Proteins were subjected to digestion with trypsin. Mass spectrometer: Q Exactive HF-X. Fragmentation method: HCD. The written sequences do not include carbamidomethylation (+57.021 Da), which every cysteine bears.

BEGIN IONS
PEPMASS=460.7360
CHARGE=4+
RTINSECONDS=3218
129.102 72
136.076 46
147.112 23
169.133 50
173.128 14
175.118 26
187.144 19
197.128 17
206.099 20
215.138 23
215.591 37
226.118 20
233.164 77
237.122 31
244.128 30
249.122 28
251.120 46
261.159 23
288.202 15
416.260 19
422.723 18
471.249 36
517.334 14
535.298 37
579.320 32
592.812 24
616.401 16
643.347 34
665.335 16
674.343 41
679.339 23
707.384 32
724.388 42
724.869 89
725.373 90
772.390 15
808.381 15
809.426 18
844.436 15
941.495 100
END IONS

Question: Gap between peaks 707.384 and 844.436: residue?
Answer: The two peaks differ by 137.052; this matches histidine (H), residue mass 137.059.

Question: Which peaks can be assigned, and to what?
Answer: immonium Y at 136.08 | y1+ at 175.12 | LT-CO internal at 187.14 | LT-H2O internal at 197.13 | LT internal at 215.14 | FL-CO internal at 233.16 | DK internal at 244.13 | a2+ at 251.12 | FL internal at 261.16 | y2+ at 288.20 | y3+ at 416.26 | y6++ at 422.72 | y7++ at 471.25 | y8++ at 535.30 | y4+ at 579.32 | y9++ at 592.81 | y10-H2O++ at 665.34 | y10++ at 674.34 | y5+ at 707.38 | y11++ at 724.87 | y11++ 13C at 725.37 | y6+ at 844.44 | y7+ at 941.50

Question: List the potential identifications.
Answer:
1) MFLTYDKPHQYQLR, very strong, 99%

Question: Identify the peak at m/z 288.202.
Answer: The peak at m/z 288.202 is assigned to y2+, which represents the last 2 residues (LR), charge 1+.

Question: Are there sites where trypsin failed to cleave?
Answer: No.

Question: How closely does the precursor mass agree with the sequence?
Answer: The error is +0.6 ppm relative to the theoretical m/z of 460.7357.

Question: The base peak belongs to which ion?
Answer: You are looking at y7+ at m/z 941.495, which corresponds to the last 7 residues (PHQYQLR), charge 1+.